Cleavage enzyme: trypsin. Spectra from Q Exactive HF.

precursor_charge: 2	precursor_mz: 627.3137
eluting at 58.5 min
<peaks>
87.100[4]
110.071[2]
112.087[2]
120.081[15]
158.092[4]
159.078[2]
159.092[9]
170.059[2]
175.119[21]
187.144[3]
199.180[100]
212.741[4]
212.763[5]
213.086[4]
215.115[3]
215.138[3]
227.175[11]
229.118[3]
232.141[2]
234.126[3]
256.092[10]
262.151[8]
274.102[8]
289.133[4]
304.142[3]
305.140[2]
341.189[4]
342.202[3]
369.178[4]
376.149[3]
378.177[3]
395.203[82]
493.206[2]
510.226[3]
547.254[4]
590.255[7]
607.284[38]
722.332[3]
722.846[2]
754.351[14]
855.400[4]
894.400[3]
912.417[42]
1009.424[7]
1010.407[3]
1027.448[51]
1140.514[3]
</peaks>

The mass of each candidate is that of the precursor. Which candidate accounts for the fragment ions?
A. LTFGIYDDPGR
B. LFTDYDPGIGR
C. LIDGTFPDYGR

C (LIDGTFPDYGR). The matched b and y ions number 4 for A, 3 for B and 12 for C.

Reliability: very high
Fragment matches:
112.087 → Imm-R-NH3
120.081 → Imm-F
158.092 → y1-NH3
159.078 → int GT
175.119 → y1
199.180 → a2
213.086 → int PD
215.115 → y2-NH3
227.175 → b2
229.118 → int ID
232.141 → y2
256.092 → int DGT-H2O
274.102 → int DGT
304.142 → y5 2+
342.202 → b3
376.149 → int PDY
378.177 → y3-NH3
395.203 → y3
493.206 → y4-NH3
510.226 → y4
590.255 → y5-NH3
607.284 → y5
754.351 → y6
855.400 → y7
894.400 → y8-H2O
912.417 → y8
1009.424 → y9-H2O
1010.407 → y9-NH3
1027.448 → y9